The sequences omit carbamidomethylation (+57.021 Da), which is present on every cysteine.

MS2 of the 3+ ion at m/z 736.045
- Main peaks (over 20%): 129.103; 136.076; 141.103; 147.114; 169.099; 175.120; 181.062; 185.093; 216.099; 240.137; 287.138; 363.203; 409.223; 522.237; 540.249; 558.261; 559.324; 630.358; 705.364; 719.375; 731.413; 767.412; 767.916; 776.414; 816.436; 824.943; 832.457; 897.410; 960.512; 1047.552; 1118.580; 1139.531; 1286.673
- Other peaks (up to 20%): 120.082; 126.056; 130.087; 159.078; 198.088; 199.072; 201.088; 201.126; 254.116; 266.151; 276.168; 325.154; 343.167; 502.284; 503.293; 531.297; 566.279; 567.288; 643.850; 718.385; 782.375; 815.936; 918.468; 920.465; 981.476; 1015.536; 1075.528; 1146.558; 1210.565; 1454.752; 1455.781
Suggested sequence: GSAPSSAPPPAPAASQTTAPSVTR - 99%
Modified residues: none
Monoisotopic mass: 2205.1026 Da
Matched intensity: 67%
Cleavages seen: 14 of 23
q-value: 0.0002
Precursor neutral mass: 2205.113 Da
Fragment assignments:
141.103	internal AP-28
159.078	internal SA
169.099	internal AP
175.120	y1
185.093	internal PS
198.088	b3-18
201.126	internal VT
216.099	b3
240.137	internal APA
266.151	internal APP
276.168	y2
287.138	internal ASQ
363.203	internal APPP
531.297	internal PPPAPA
540.249	b7-18
558.261	b7
559.324	y5
630.358	y6
643.850	y13(2+)
719.375	y15-17(2+)
731.413	y7
767.412	y16-18(2+)
767.916	y16-17(2+)
776.414	y16(2+)
815.936	y17-18(2+)
816.436	y17-17(2+)
824.943	y17(2+)
832.457	y8
920.465	b11
960.512	y9
1047.552	y10
1118.580	y11
1286.673	y13
1454.752	y15

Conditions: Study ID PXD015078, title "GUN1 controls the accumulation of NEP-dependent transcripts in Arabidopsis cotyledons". Organism(s): Arabidopsis thaliana. The sample: strain: Col-0; genotype: wild type; material: seedlings (cotyledons); treatment: none (no lincomycin); time: 6 days after sowing; extract: soluble protein fraction. Digest: trypsin. Analysis was carried out on Q Exactive.